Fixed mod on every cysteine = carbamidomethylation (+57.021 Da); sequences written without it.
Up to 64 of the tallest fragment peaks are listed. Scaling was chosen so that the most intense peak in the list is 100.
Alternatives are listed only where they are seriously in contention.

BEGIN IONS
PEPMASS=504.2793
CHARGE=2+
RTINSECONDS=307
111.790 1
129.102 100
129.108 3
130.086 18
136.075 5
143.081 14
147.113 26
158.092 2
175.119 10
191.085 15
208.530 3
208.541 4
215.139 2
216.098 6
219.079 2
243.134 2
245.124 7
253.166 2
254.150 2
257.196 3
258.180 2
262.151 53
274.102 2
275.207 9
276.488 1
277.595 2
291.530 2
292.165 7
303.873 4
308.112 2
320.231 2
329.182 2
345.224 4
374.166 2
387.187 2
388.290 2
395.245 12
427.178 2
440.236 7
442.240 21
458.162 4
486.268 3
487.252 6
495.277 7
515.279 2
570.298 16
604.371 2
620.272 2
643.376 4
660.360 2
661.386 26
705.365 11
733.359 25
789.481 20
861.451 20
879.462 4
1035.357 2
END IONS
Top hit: SMKGSELKK (almost certain)
Formula: C42H78N12O14S | Calculated mass: 1006.5481 Da | Explained intensity: 57% | Bond coverage: 6 of 8 | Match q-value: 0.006 | Source protein: Intermembrane lipid transfer protein VPS13C (VPS13C, Q709C8) | Protein positions: 891-899 | Species: Homo sapiens | Order not fixed by the main ion series: S1-M2, S5-E6
Assignments:
m/z 147.113: y(1)
m/z 275.207: y(2)
m/z 388.290: y(3)
m/z 604.371: y(5)
m/z 661.386: y(6)
m/z 789.481: y(7)
m/z 395.245: y(7)^2
m/z 219.079: b(2)
m/z 620.272: b(6)
m/z 733.359: b(7)
m/z 861.451: b(8)
m/z 129.102: y(1)-18
m/z 130.086: y(1)-17
m/z 257.196: y(2)-18
m/z 258.180: y(2)-17
m/z 643.376: y(6)-18
m/z 191.085: a(2)
m/z 495.277: precursor-18^2
m/z 274.102: internal GSE
m/z 387.187: internal GSEL

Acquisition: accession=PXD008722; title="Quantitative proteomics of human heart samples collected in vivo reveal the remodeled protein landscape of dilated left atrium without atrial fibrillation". Sample: Homo sapiens. Sample details: material: right atrium biopsy; clinical group: mitral valve regurgitation; fraction: 12. The peptides result from digestion with trypsin. Recorded with HCD fragmentation (instrument: Q Exactive).